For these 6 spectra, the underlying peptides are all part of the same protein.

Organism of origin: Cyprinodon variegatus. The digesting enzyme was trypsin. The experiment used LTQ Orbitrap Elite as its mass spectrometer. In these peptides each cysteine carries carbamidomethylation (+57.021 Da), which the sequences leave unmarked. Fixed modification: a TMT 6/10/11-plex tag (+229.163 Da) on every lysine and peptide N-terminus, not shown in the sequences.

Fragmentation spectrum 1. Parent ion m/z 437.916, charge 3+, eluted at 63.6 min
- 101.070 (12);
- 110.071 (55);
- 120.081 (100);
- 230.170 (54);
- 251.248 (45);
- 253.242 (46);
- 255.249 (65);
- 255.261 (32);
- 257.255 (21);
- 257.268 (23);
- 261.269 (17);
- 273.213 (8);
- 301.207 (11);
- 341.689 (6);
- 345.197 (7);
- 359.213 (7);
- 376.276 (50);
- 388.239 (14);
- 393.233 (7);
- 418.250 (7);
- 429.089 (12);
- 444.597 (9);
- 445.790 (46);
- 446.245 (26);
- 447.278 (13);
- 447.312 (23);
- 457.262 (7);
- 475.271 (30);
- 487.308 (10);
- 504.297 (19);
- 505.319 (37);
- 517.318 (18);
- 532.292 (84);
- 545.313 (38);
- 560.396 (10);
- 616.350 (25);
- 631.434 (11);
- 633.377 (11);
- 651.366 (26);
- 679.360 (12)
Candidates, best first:
1. ASSGFQEK - confident
Explained peaks: y1 (376.276) | y2 (505.319) | y3 (633.377) | b1 (301.207) | b2 (388.239) | b3 (475.271) | b4 (532.292) | b5 (679.360) | y2-H2O (487.308) | y3-NH3 (616.350) | b3-H2O (457.262) | a1 (273.213) | a3 (447.278) | a4 (504.297) | a5 (651.366) | immonium Q (101.070) | immonium F (120.081) | intact tag (230.170)

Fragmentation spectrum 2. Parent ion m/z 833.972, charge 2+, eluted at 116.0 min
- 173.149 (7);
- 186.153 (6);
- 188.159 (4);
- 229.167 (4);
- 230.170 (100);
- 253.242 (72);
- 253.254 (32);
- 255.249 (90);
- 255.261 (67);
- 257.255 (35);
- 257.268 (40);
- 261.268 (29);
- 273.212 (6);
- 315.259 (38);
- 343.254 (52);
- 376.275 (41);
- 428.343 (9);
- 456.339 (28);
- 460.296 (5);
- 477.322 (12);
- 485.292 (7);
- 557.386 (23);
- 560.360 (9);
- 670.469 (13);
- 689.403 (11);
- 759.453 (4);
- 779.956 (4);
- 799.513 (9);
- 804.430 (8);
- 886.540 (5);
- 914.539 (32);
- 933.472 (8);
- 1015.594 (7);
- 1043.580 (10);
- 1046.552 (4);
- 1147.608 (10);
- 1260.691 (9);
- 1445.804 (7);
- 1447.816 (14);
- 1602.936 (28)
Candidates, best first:
1. LITLEDEM(+15.99)TK - confident
Explained peaks: y1 (376.275) | y2 (477.322) | b1 (343.254) | b2 (456.339) | b3 (557.386) | b4 (670.469) | b5 (799.513) | b6 (914.539) | b7 (1043.580) | y2-NH3 (460.296) | y3-CH4SO (560.360) | y4-CH4SO (689.403) | y5-CH4SO (804.430) | y6-CH4SO (933.472) | y7-CH4SO (1046.552) | y8-CH4SO (1147.608) | y9-CH4SO (1260.691) | a1 (315.259) | a2 (428.343) | a6 (886.540) | intact tag (230.170)

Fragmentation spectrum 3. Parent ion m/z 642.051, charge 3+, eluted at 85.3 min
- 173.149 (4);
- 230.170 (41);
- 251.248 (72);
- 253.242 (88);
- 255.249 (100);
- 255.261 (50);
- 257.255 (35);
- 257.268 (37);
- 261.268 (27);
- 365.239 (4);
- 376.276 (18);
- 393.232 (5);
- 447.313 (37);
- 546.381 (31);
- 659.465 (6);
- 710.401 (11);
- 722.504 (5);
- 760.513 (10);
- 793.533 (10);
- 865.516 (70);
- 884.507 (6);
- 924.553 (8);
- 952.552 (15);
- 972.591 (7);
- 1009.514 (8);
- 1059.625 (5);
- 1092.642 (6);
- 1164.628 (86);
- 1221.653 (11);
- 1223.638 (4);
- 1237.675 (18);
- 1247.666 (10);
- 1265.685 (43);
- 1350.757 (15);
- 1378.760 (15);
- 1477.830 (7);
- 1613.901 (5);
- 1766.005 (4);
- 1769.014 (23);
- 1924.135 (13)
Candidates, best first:
1. YKDSPDTIVAK - confident
Explained peaks: y1 (376.276) | y2 (447.313) | y3 (546.381) | y4 (659.465) | y5 (760.513) | y7 (972.591) | y8 (1059.625) | b1 (393.232) | b3 (865.516) | b4 (952.552) | b6 (1164.628) | b7 (1265.685) | b8 (1378.760) | b9 (1477.830) | b7-H2O (1247.666) | a1 (365.239) | a4 (924.553) | a7 (1237.675) | a8 (1350.757) | precursor (1924.135) | intact tag (230.170)

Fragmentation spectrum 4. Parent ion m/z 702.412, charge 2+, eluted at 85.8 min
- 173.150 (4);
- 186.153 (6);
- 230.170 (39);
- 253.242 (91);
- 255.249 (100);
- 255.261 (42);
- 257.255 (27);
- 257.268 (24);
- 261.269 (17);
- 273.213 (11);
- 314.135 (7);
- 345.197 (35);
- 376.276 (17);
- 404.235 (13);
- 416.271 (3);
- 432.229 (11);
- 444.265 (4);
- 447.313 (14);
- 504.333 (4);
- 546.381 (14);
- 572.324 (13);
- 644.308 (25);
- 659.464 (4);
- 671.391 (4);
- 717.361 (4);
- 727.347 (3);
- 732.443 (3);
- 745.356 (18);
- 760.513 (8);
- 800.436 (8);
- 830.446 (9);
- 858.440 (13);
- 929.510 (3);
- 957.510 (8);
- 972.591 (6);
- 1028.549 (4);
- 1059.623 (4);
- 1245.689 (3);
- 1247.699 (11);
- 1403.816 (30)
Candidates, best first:
1. DSPDTIVAK - confident
Explained peaks: y1 (376.276) | y2 (447.313) | y3 (546.381) | y4 (659.464) | y5 (760.513) | y7 (972.591) | y8 (1059.623) | b1 (345.197) | b2 (432.229) | b4 (644.308) | b5 (745.356) | b6 (858.440) | b7 (957.510) | b8 (1028.549) | b5-H2O (727.347) | a2 (404.235) | a5 (717.361) | a6 (830.446) | a7 (929.510) | precursor (1403.816) | internal-PDT (314.135) | intact tag (230.170)

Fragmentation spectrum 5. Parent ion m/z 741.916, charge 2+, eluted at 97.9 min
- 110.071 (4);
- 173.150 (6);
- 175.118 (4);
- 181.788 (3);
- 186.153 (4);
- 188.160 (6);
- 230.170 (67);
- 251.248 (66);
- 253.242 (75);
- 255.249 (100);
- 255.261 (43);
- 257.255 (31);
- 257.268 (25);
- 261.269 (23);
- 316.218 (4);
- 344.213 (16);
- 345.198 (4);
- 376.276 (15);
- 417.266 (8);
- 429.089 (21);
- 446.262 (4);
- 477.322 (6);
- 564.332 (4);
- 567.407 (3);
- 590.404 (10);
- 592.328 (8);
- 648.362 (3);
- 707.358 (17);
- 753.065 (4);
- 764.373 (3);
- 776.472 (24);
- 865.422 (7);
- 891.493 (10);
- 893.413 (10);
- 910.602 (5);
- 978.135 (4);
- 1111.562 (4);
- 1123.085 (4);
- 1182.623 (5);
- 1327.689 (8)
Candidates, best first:
1. NTFDGELTK - confident
Explained peaks: y1 (376.276) | y2 (477.322) | y3 (590.404) | y5 (776.472) | y6 (891.493) | b1 (344.213) | b3 (592.328) | b4 (707.358) | b5 (764.373) | b6 (893.413) | a1 (316.218) | a2 (417.266) | a3 (564.332) | a6 (865.422) | intact tag (230.170)

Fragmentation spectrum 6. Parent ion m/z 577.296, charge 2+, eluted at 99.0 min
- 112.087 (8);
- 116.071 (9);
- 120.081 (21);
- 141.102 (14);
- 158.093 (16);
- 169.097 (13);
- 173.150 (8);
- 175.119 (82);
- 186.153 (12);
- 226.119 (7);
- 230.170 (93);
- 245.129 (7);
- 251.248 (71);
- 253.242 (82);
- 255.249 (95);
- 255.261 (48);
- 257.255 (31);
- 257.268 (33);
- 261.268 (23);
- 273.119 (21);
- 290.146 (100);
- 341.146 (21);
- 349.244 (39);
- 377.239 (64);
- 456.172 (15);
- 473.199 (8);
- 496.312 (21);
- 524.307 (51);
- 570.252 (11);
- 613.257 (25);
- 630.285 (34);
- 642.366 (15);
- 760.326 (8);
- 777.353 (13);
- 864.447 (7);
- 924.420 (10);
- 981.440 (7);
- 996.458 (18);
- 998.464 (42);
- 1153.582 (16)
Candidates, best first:
1. FFPAGDDR - confident
Explained peaks: y1 (175.119) | y2 (290.146) | y6 (630.285) | y7 (777.353) | b1 (377.239) | b2 (524.307) | b6 (864.447) | y1-NH3 (158.093) | y2-NH3 (273.119) | y6-NH3 (613.257) | y7-NH3 (760.326) | a1 (349.244) | a2 (496.312) | precursor (1153.582) | internal-PA-CO (141.102) | internal-PA (169.097) | internal-PAG (226.119) | internal-FP (245.129) | internal-PAGD (341.146) | internal-PAGDD (456.172) | immonium R-NH3 (112.087) | immonium F (120.081) | intact tag (230.170)

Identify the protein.
Protein disulfide-isomerase (A0A3Q2CL87).

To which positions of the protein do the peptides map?
NTFDGELTK (213-221), ASSGFQEK (263-270), LITLEDEMTK (316-325), YKDSPDTIVAK (413-423), DSPDTIVAK (415-423), FFPAGDDR (444-451).

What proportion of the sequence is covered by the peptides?
Coverage by residue: 46 of 512 (9%).